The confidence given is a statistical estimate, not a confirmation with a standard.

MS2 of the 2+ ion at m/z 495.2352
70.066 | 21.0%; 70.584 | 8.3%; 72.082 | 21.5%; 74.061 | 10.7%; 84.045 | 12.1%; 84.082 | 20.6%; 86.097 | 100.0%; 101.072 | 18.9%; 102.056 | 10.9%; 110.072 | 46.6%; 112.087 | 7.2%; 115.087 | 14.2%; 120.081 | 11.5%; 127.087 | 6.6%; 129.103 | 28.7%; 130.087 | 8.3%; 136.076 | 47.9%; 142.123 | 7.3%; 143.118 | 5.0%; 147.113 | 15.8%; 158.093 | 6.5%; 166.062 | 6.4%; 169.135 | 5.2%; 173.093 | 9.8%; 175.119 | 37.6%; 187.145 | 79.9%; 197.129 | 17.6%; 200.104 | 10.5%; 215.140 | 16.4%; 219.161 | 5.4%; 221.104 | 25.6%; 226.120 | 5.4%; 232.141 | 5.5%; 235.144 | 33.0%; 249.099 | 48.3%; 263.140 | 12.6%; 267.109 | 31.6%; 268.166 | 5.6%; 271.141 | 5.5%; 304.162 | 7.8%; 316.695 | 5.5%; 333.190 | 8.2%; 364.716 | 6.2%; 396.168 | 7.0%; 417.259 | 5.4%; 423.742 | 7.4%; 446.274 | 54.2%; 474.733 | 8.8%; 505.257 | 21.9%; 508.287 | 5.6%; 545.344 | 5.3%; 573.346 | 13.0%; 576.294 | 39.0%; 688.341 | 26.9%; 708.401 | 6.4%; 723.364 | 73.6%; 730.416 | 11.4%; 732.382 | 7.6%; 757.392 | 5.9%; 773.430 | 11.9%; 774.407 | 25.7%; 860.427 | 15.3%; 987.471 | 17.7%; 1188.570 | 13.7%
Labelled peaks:
mz,ion
175.119,y1 +R
505.257,y4 +GLC[Carbamidomethyl]
576.294,y5 +A
723.364,y6 +F
860.427,y7 +H
267.109,b2 +EH
158.093,y1-NH3
249.099,b2-H2O
396.168,b3-H2O
102.056,a1
84.045,imm. E-H2O
86.097,imm. L/I
110.072,imm. H
112.087,imm. R-NH3
120.081,imm. F
Likeliest peptide: EHFAGLC[Carbamidomethyl]R
Posterior probability: 0.99
Mods: carbamidomethylation on C7 | Elemental formula: C42H64N14O12S | Precursor error: +1.0 ppm | Backbone bonds with an ion: 5 of 7 | Protein's organism: Enterobacter cloacae | Measured neutral mass: 988.456 Da

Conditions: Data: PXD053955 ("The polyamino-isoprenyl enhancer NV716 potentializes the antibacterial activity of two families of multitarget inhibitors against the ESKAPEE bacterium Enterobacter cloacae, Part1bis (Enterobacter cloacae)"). Organism: Enterobacter cloacae. Conditions of this sample: strain: ATCC 23355; material: cell lysate; extract: streptavidin enrichment of click-labelled proteins. Proteins were digested with trypsin. Tandem mass spectra were obtained on Q Exactive Plus. Charge deconvolution was applied to those fragments whose charge was readable.